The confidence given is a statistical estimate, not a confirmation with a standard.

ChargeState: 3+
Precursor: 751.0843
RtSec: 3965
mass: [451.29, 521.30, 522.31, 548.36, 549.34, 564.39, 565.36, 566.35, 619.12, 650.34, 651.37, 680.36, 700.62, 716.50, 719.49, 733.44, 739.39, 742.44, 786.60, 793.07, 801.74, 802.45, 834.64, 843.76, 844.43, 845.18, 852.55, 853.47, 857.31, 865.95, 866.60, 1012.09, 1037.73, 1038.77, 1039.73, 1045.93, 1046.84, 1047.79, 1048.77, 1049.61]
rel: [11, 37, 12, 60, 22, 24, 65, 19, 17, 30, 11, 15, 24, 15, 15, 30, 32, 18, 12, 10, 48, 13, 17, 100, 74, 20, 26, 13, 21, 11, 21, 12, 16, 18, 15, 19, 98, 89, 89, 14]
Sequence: (tmtpro)-TDEPGK(tmtpro)YTADGGK(tmtpro)
How sure: very high, 99%
Mods: a TMTpro tag on the N-terminus, a TMTpro tag on K6 and a TMTpro tag on K13; Monoisotopic mass: 2250.2314 Da; Error: -0.1 ppm; Explained intensity: 37%; Species: Homo sapiens; Neutral mass: 2250.231 Da; Order not fixed by the main ion series: T1-D2, P4-K6, T8-A9
Annotated peaks: y1+ at 451.29, y3+ at 565.36, y4+ at 680.36, y6+ at 852.55, y10++ at 801.74, y11++ at 865.95, b2+ at 521.30, b3+ at 650.34, b6++ at 619.12, b7++ at 700.62, b9++ at 786.60, b10++ at 843.76, b2+ M+1 at 522.31, y3+ M+1 at 566.35, b3+ M+1 at 651.37, y6+ M+1 at 853.47

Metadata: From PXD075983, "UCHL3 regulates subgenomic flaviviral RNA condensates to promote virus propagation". Source species: Homo sapiens. Sample conditions: strain: HEK293; material: streptavidin pulldown of cell lysate; extract: biotinylated proteins (BASU proximity labelling, streptavidin enrichment); mixed conditions: ZIKV sfRNA-BoxB or control RNA motif, Zika virus or mock infection. Protein cleavage by trypsin. Spectra from Q Exactive HF, fragmentation method CID. Fragment m/z values are accurate only to about 0.5.